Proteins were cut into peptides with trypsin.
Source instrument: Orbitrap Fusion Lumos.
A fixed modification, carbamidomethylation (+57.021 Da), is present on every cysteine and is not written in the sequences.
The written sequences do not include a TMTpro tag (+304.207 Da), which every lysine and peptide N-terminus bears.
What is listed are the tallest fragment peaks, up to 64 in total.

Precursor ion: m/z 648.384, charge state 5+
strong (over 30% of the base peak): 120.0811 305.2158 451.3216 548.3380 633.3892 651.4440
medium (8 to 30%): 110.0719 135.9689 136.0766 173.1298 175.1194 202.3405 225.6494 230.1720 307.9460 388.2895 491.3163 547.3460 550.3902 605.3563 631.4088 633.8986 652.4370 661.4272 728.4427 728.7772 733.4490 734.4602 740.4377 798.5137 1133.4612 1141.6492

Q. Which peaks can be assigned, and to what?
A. 451.3216 y1 +K; 550.3902 y2 +V; 651.4440 y3 +T; 798.5137 y4 +F; 491.3163 b2 +VS; 548.3380 b3 +G; 661.4272 b4 +L; 633.3892 b7++ +GDK; 740.4377 b9++ +VD; 728.4427 b13+++; 605.3563 int. GDK; 120.0811 imm. F; 305.2158 cleaved tag; 728.7772 b13+++ iso1

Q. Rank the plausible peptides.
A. VSGLGDKVDVGKDQEFTVK (99%)

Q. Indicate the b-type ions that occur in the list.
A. b2, b3, b4, b7, b9 and b13.

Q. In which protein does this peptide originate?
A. Filamin-A (Flna, Q8BTM8), residues 976 to 994.